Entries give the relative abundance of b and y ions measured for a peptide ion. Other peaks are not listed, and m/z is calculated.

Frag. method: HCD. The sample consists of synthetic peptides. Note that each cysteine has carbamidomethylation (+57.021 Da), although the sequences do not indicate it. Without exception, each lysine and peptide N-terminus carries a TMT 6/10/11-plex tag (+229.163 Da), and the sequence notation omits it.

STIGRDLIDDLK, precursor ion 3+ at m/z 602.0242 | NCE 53
1. 317.202/51 "b1+"
2. 372.732/7 "b5++"
3. 376.276/58 "y1+"
4. 418.250/100 "b2+"
5. 430.245/40 "b6++"
6. 486.787/5 "b7++"
7. 489.360/51 "y2+"
8. 531.334/39 "b3+"
9. 588.355/27 "b4+"
10. 600.843/9 "b9++"
11. 604.387/17 "y3+"
12. 658.356/4 "b10++"
13. 719.414/11 "y4+"
14. 744.457/4 "b5+"
15. 832.498/4 "y5+"
16. 859.484/3 "b6+"
17. 945.582/3 "y6+"

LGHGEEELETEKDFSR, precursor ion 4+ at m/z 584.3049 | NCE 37
1. 175.119/20 "y1+"
2. 262.151/5 "y2+"
3. 269.171/100 "b3++"
4. 297.682/73 "b4++"
5. 343.254/12 "b1+"
6. 362.203/91 "b5++"
7. 400.276/87 "b2+"
8. 409.219/55 "y3+"
9. 426.724/71 "b6++"
10. 441.256/18 "y5++"
11. 491.246/77 "b7++"
12. 505.777/11 "y6++"
13. 524.246/7 "y4+"
14. 537.335/36 "b3+"
15. 547.788/14 "b8++"
16. 556.301/61 "y7++"
17. 594.356/14 "b4+"
18. 612.309/16 "b9++"
19. 620.822/75 "y8++"
20. 642.667/2 "b13+++"
21. 645.648/4 "y14+++"
22. 664.655/2 "y15+++"
23. 677.364/78 "y9++"
24. 720.700/3 "b15+++"
25. 723.399/12 "b5+"
26. 727.354/4 "b11++"
27. 741.885/53 "y10++"
28. 806.407/54 "y11++"
29. 852.441/7 "b6+"
30. 870.928/15 "y12++"
31. 899.439/37 "y13++"
32. 963.496/1 "b13++"
33. 981.484/8 "b7+"
34. 1010.547/2 "y6+"
35. 1094.568/3 "b8+"
36. 1111.594/3 "y7+"
37. 1223.611/2 "b9+"
38. 1240.637/2 "y8+"

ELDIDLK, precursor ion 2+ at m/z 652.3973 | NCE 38
1. 359.213/53 "b1+"
2. 376.276/34 "y1+"
3. 472.297/42 "b2+"
4. 473.295/6 "y6++"
5. 489.360/100 "y2+"
6. 587.324/87 "b3+"
7. 604.387/26 "y3+"
8. 700.408/15 "b4+"
9. 717.471/42 "y4+"
10. 815.435/76 "b5+"
11. 832.498/19 "y5+"
12. 928.519/13 "b6+"
13. 945.582/19 "y6+"

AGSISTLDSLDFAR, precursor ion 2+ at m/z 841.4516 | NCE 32
1. 175.119/34 "y1+"
2. 246.156/5 "y2+"
3. 301.207/27 "b1+"
4. 358.229/11 "b2+"
5. 393.224/100 "y3+"
6. 445.261/26 "b3+"
7. 508.251/5 "y4+"
8. 558.345/23 "b4+"
9. 621.336/2 "y5+"
10. 645.377/14 "b5+"
11. 691.352/2 "y13++"
12. 708.367/74 "y6+"
13. 746.425/14 "b6+"
14. 823.394/6 "y7+"
15. 859.509/9 "b7+"
16. 936.479/4 "y8+"
17. 974.536/45 "b8+"
18. 1037.526/4 "y9+"
19. 1061.568/7 "b9+"
20. 1124.558/12 "y10+"
21. 1174.652/3 "b10+"
22. 1237.642/4 "y11+"
23. 1289.679/27 "b11+"
24. 1324.674/3 "y12+"
25. 1381.696/10 "y13+"
26. 1436.747/3 "b12+"
27. 1507.784/5 "b13+"

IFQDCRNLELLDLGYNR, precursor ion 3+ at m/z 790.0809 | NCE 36
1. 175.119/20 "y1+"
2. 289.162/2 "y2+"
3. 343.254/23 "b1+"
4. 490.323/11 "b2+"
5. 509.247/9 "y4+"
6. 525.274/9 "b6++"
7. 582.295/5 "b7++"
8. 618.381/9 "b3+"
9. 622.331/89 "y5+"
10. 638.837/2 "b8++"
11. 703.358/20 "b9++"
12. 733.408/86 "b4+"
13. 737.358/14 "y6+"
14. 759.900/11 "b10++"
15. 816.443/7 "b11++"
16. 818.417/100 "y13++"
17. 850.442/14 "y7+"
18. 873.956/64 "b12++"
19. 893.439/5 "b5+"
20. 930.498/7 "b13++"
21. 939.960/2 "y15++"
22. 959.009/16 "b14++"
23. 963.526/18 "y8+"
24. 1013.494/14 "y16++"
25. 1040.540/2 "b15++"
26. 1092.568/11 "y9+"
27. 1097.562/9 "b16++"
28. 1205.652/7 "y10+"
29. 1319.695/9 "y11+"
30. 1405.710/2 "b9+"